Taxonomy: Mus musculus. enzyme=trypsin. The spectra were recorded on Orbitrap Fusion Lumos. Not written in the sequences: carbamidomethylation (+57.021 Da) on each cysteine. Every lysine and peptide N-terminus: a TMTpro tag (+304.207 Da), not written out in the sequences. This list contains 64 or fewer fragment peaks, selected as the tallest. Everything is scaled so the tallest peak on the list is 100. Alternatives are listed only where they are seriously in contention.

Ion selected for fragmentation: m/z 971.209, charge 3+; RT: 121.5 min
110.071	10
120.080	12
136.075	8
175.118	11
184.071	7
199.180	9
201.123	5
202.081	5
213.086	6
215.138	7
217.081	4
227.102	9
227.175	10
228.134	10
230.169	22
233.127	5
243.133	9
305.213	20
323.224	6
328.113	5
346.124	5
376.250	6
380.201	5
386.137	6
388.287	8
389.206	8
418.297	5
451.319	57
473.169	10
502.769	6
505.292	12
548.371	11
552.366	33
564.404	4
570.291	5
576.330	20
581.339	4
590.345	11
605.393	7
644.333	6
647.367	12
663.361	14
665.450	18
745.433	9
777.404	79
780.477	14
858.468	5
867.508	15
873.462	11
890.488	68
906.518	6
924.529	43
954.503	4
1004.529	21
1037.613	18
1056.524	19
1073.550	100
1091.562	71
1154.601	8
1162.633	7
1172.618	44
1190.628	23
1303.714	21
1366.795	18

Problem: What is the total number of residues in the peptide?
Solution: Residues: 22.

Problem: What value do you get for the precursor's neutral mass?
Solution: M = (m/z − 1.00728) × 3 = 2910.605 Da.

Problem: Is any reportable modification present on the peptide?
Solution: No, nothing to report.

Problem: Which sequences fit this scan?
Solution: AEASNINSVIIETDIIGSDLTK
Estimated confidence: high

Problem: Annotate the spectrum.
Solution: 451.319 = y1; 552.366 = y2; 665.450 = y3; 780.477 = y4; 867.508 = y5; 924.529 = y6; 1037.613 = y7; 376.250 = b1; 505.292 = b2; 576.330 = b3; 663.361 = b4; 777.404 = b5; 890.488 = b6; 1004.529 = b7; 1091.562 = b8; 1190.628 = b9; 1303.714 = b10; 906.518 = y6-H2O; 873.462 = b6-NH3; 1073.550 = b8-H2O; 1172.618 = b9-H2O; 1162.633 = a9; 184.071 = int. SN-H2O; 199.180 = int. II-CO; 202.081 = int. SN; 215.138 = int. LT; 217.081 = int. TD; 227.175 = int. II; 228.134 = int. NI; 243.133 = int. IE; 328.113 = int. ETD-H2O; 346.124 = int. ETD; 305.213 = intact tag

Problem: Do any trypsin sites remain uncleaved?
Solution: None were missed.

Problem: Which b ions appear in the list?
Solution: b1, b2, b3, b4, b5, b6, b7, b8, b9 and b10.